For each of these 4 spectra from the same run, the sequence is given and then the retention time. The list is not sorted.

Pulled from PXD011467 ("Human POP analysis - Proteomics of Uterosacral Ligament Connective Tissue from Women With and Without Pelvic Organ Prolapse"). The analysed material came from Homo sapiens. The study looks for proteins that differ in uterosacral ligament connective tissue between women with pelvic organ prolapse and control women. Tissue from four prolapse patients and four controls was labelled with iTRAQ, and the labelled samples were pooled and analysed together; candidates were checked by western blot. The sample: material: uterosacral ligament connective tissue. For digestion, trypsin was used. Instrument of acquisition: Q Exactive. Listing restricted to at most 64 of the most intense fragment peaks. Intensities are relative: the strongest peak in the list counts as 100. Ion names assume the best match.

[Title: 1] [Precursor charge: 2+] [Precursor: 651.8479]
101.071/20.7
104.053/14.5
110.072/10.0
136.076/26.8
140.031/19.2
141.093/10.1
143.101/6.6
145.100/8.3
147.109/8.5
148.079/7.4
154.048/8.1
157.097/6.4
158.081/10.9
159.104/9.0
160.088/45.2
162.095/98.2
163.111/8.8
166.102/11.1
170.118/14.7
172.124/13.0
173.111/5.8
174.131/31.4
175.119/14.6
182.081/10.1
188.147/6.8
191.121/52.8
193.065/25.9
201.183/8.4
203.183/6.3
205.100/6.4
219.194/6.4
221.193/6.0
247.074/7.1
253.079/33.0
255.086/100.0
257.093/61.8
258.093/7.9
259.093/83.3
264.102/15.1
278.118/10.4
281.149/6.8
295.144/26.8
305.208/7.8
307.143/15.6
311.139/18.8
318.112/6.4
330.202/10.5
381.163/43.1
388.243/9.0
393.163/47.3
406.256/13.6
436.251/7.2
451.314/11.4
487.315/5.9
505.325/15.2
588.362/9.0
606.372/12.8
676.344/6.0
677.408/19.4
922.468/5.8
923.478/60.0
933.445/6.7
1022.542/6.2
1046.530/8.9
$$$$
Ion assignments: y1 at 182.081; y2 at 281.149; b1 at 406.256; b2 at 505.325; b3 at 606.372; b4 at 677.408; b6 at 923.478; b7 at 1022.542; b2-H2O at 487.315; b3-H2O at 588.362; immonium M at 104.053; immonium Y at 136.076; intact tag at 305.208
Proposed peptide: [iTRAQ8plex]-TVTAMDVVY, high, 99%
tR = 75.3 min

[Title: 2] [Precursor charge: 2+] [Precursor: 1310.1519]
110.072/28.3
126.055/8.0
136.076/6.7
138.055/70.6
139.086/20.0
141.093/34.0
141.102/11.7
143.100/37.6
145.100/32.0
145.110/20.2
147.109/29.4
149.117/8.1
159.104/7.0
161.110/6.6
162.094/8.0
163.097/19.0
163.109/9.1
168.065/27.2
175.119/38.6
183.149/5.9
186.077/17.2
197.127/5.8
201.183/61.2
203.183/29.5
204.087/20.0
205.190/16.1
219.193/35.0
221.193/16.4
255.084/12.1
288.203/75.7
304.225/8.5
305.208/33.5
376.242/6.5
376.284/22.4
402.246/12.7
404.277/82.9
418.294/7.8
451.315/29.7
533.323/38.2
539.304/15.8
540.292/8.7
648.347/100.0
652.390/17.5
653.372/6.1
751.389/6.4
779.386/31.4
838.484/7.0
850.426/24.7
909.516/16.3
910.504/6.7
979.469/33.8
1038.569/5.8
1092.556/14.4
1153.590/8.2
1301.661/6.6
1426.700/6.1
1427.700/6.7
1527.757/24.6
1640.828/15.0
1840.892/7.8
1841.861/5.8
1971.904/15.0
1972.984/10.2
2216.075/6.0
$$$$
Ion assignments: y1 at 175.119; y2 at 288.203; y3 at 402.246; y4 at 539.304; y5 at 652.390; y7 at 838.484; y8 at 909.516; y9 at 1038.569; y10 at 1153.590; y12 at 1426.700; y13 at 1527.757; y14 at 1640.828; y16 at 1840.892; b1 at 404.277; b2 at 533.323; b3 at 648.347; b4 at 779.386; b5 at 850.426; b6 at 979.469; b7 at 1092.556; a1 at 376.284; parent-NH3(2+) at 1301.661; immonium H at 110.072; y12 isotope at 1427.700
Proposed peptide: [iTRAQ8plex]-VEDMAELTC[Carbamidomethyl]LN[Deamidated]EASVLHNLR, high, 98%
tR = 76.5 min

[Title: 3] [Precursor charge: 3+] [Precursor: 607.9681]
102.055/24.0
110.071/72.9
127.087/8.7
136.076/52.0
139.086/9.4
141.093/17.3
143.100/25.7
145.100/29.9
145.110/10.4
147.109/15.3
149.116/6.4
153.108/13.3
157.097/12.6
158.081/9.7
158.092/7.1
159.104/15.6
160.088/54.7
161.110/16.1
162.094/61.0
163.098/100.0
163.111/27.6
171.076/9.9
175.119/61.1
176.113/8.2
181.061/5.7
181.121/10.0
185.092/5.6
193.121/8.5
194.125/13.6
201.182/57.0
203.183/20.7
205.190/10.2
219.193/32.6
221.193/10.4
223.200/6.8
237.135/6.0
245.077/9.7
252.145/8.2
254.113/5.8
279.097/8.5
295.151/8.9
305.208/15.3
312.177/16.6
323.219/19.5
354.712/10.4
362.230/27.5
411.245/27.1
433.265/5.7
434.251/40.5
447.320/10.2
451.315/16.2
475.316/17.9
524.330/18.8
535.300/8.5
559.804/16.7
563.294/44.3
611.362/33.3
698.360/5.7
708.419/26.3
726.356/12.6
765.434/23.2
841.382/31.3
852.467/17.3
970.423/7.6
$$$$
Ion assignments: y1 at 175.119; y2 at 312.177; y3 at 411.245; y4 at 524.330; y5 at 611.362; y6 at 708.419; y6(2+) at 354.712; y7 at 765.434; y8 at 852.467; b1 at 434.251; b2 at 563.294; b3 at 726.356; b4 at 841.382; b5 at 970.423; y1-NH3 at 158.092; y2-NH3 at 295.151; a2 at 535.300; a3 at 698.360; immonium E at 102.055; immonium H at 110.071; immonium Y at 136.076
Proposed peptide: [iTRAQ8plex]-Q[Deamidated]EYDESGPSIVHR, high, 99%
tR = 33.2 min

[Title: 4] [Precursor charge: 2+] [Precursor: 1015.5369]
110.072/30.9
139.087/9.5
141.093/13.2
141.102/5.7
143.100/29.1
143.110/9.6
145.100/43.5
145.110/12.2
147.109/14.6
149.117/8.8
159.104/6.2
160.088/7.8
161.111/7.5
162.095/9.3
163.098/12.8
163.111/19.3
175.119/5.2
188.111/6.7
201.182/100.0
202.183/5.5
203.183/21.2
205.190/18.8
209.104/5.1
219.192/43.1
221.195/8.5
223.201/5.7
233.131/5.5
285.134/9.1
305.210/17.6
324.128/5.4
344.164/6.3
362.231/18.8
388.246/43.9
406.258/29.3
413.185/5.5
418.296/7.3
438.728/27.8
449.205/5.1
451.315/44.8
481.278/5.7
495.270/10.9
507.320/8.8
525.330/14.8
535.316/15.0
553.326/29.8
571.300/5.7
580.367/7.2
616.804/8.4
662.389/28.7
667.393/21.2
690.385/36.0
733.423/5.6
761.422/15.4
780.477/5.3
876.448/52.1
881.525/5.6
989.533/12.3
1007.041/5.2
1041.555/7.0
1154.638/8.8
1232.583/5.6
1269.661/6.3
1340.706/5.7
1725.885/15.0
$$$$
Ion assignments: y1 at 451.315; y2 at 580.367; y3 at 667.393; y4 at 780.477; y5 at 881.525; y6 at 1041.555; y7 at 1154.638; y8 at 1269.661; y9 at 1340.706; b1 at 406.258; b2 at 553.326; b3 at 690.385; b4 at 761.422; b5 at 876.448; b6 at 989.533; b6(2+) at 495.270; b2-H2O at 535.316; b8-H2O at 1232.583; b8-H2O(2+) at 616.804; a2 at 525.330; a3 at 662.389; a4 at 733.423; parent-NH3(2+) at 1007.041; int(HAD) at 324.128; immonium H at 110.072; intact tag at 305.210
Proposed peptide: [iTRAQ8plex]-TFHADIC[Carbamidomethyl]TLSEK[iTRAQ8plex], high, 99%
tR = 42.4 min